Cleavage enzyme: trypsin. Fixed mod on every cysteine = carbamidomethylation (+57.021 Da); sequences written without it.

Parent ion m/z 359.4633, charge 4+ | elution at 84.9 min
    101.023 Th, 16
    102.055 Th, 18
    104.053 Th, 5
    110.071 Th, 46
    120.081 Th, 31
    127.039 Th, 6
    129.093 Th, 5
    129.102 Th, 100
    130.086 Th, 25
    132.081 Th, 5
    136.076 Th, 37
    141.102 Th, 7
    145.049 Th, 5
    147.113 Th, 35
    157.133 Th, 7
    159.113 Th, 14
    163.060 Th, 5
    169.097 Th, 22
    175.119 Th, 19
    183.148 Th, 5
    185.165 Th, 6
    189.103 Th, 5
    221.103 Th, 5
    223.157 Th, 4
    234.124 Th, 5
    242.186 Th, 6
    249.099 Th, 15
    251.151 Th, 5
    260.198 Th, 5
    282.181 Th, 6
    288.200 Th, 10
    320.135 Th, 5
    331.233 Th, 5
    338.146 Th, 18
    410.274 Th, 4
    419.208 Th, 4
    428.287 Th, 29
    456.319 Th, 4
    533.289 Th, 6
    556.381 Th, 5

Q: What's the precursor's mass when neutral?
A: 1433.824 Da; that is (m/z − 1.00728) times 4.

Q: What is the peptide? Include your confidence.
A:
#1 AEHIESVIKPALK: 99%

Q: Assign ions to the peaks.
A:
- y1, 147.113
- y2, 260.198
- y3, 331.233
- y4, 428.287
- y5, 556.381
- b3, 338.146
- y1-H2O, 129.102
- y1-NH3, 130.086
- y2-H2O, 242.186
- y4-H2O, 410.274
- b3-H2O, 320.135
- internal PAL, 282.181
- immonium E, 102.055
- immonium H, 110.071

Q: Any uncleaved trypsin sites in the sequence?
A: Missed sites: 0.

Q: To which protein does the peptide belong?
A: Thymidylate kinase (tmk, Q9ZJE5, Helicobacter pylori), residues 65 to 77.

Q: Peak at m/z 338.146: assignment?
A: The ion observed at m/z 338.146 is b3. It represents the first 3 residues (AEH), charge 1+.

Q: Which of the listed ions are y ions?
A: y1, y2, y3, y4 and y5.